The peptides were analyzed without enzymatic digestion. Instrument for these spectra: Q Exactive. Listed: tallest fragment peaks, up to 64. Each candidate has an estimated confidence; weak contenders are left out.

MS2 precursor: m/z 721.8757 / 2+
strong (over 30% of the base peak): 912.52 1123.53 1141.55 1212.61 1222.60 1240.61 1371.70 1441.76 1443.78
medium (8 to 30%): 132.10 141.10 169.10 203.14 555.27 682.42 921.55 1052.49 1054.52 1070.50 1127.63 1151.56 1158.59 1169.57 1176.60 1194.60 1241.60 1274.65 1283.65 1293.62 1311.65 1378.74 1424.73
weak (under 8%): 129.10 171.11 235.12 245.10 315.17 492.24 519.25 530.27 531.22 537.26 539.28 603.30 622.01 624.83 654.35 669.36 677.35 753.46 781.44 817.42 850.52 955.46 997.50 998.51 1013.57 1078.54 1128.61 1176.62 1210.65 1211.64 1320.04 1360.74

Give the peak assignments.
132.10,y1
203.14,y2
912.52,y10
1013.57,y11
1127.63,y12
1274.65,y13
1371.70,y14
169.10,b2
531.22,b5
997.50,b10
1054.52,b11
1141.55,b12
1240.61,b13
1311.65,b14
1210.65,y13-CH4SO
677.35,y14-H2O^2
519.25,b11-NH3^2
1123.53,b12-H2O
1222.60,b13-H2O
1293.62,b14-H2O
141.10,a2
1212.61,a13
1283.65,a14
171.11,int. VA
245.10,int. PM[+15.9949]
315.17,int. GSVA

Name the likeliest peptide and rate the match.
APM[+15.9949]NTPRGGVGSVAL
Est. probability: 0.99

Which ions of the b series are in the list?
b2, b5, b10, b11, b12, b13 and b14.

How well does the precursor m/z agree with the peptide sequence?
Referenced to the computed m/z of 721.8747, the error is +1.5 ppm.